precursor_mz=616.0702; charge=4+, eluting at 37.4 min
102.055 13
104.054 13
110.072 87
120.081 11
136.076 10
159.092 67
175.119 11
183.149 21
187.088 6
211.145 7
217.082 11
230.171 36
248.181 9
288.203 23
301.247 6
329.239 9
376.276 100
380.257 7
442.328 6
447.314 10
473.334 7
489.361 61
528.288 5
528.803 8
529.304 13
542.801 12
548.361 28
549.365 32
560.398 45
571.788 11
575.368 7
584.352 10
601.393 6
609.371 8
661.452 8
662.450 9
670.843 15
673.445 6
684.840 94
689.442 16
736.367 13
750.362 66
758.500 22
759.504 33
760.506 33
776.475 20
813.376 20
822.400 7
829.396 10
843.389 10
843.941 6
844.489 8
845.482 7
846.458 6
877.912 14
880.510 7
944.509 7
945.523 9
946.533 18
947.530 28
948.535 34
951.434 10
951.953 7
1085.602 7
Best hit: (+229.16)-DNTRPGANSPEMWSEAIK(+229.16)
Estimated confidence: fairly high
Lower-ranked matches: none
Modified residues: a TMT 6/10/11-plex tag on the N-terminus and a TMT 6/10/11-plex tag on K18
Elemental formula: C100[13C]8H171N27[15N]2O34S
Calculated mass: 2460.2473 Da
Mass error: +1.8 ppm
Matched intensity: 46%
Bond coverage: 8 of 17
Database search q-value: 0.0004
Protein match: ATP-dependent RNA helicase DDX1 (Ddx1, Q641Y8)
Location: 473-490
Taxon: Rattus norvegicus
Labelled peaks: [(376.276, "y1"), (684.840, "b11²⁺"), (159.092, "immonium W"), (750.362, "b12²⁺"), (489.361, "y2"), (560.398, "y3"), (230.171, "intact tag"), (776.475, "y5"), (689.442, "y4"), (877.912, "b14-H2O²⁺"), (104.054, "immonium M"), (102.055, "immonium E"), (217.082, "internal SE"), (571.788, "b9²⁺"), (951.434, "b15²⁺"), (945.523, "y6-NH3")]

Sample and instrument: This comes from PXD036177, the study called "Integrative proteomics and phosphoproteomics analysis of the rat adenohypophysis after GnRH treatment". The sample under study is from Rattus norvegicus. The sample: material: adenohypophysis; multiplexed conditions: negative control and GnRH (gonadorelin) treated. The protease here was trypsin. How were the spectra acquired? On Q Exactive HF, using HCD.